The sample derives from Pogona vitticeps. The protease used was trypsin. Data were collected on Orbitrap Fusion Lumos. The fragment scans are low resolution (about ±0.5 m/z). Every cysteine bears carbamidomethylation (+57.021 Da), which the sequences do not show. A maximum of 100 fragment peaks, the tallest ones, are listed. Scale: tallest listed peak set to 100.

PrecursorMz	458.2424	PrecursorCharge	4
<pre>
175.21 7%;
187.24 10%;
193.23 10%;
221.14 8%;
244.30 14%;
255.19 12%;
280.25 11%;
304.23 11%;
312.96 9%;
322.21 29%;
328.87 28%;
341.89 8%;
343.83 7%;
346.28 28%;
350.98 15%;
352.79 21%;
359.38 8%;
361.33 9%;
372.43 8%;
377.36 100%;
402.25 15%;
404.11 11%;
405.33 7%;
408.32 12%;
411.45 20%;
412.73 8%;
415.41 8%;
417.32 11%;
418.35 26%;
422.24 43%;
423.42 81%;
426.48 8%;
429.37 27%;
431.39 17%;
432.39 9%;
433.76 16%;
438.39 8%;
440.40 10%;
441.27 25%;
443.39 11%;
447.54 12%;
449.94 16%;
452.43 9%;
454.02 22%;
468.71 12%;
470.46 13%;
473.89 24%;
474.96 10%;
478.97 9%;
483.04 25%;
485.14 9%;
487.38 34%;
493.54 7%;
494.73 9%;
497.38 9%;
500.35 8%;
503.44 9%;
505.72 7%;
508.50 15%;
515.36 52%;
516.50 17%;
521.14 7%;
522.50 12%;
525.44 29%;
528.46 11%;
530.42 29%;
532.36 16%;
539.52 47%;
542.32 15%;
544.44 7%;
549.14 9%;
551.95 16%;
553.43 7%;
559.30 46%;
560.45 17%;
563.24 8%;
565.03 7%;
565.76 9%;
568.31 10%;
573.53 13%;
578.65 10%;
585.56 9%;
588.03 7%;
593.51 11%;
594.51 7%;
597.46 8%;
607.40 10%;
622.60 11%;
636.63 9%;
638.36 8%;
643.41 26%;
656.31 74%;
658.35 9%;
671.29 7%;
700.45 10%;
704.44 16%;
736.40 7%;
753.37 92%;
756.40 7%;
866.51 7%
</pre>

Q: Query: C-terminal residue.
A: R = arginine.

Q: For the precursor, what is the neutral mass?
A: Neutral mass = 4 × (m/z − 1.00728) = 1828.940 Da.

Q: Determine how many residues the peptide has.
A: 16 residues long.

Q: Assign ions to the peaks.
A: y6 2+ = 377.36 | y6 = 753.37 | b8-H2O 2+ = 423.42 | y5 = 656.31 | b5 = 515.36 | b10 2+ = 539.52 | y4 = 559.30 | y3 = 422.24 | a5 = 487.38 | b6 = 643.41 | b9 2+ = 483.04 | b5 M+1 = 516.50 | y4 M+1 = 560.45 | b4 = 402.25 | b7 = 700.45 | b12 2+ = 636.63 | y11 2+ = 658.35 | y5-H2O = 638.36 | b11 2+ = 588.03 | y6-NH3 = 736.40 | y7 = 866.51 | y1 = 175.21

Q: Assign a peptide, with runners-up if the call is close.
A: TGRSIKGYTLPPHCSR
Match confidence: 99%